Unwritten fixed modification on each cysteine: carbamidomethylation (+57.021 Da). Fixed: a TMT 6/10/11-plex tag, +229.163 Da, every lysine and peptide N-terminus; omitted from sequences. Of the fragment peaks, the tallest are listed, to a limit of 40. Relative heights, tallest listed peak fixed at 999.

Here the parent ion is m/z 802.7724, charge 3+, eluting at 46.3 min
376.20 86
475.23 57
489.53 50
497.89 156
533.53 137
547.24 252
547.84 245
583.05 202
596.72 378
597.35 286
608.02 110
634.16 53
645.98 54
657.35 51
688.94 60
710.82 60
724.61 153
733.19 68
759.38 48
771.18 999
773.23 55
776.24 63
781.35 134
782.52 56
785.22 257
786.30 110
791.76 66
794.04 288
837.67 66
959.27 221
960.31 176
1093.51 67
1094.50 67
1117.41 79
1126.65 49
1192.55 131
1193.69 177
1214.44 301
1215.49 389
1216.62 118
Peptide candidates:
1. SRPPMPVVVPSAPEVQETTR: fairly confident, 90%
Modified residues: only the fixed ones
Formula: C102[13C]4H177N28[15N]O32S
Calculated mass: 2405.2940 Da
Precursor error: +0.6 ppm
Share of listed intensity explained: 36%
Bond coverage: 8 of 19
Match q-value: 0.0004
Source protein: Neogenin (NEO1, Q92859)
Residues: 1408-1427
Observed mass: 2405.295 Da
Order not fixed by the main ion series: S1-V7, P13-E14, Q16-R20
Ions assigned: 497.89 b7 2+; 547.24 b8 2+; 596.72 b9 2+; 608.02 y11 2+; 634.16 y5; 657.35 y12 2+; 688.94 b11 2+; 724.61 b12 2+; 733.19 y6; 781.35 b5-NH3; 782.52 b5-NH3 isotope; 959.27 y8; 1093.51 b8; 1117.41 y10; 1192.55 b9; 1214.44 y11

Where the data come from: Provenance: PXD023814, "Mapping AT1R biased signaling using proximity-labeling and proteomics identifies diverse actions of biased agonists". The origin of the sample is Homo sapiens. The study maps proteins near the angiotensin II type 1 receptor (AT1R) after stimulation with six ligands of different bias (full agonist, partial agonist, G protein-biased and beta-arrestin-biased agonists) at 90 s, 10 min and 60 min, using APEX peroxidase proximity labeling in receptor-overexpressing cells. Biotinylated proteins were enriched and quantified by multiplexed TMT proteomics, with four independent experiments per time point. Sample details: material: cells (streptavidin-enriched proximity-labeled proteins); genotype: doxycycline-inducible AT1R-APEX overexpression; extract: biotin-streptavidin enrichment; method: TMT multiplexed labeling, Orbitrap. The proteins had been digested by trypsin. The method of fragmentation was CID. Expect fragment mass errors of up to 0.5 m/z.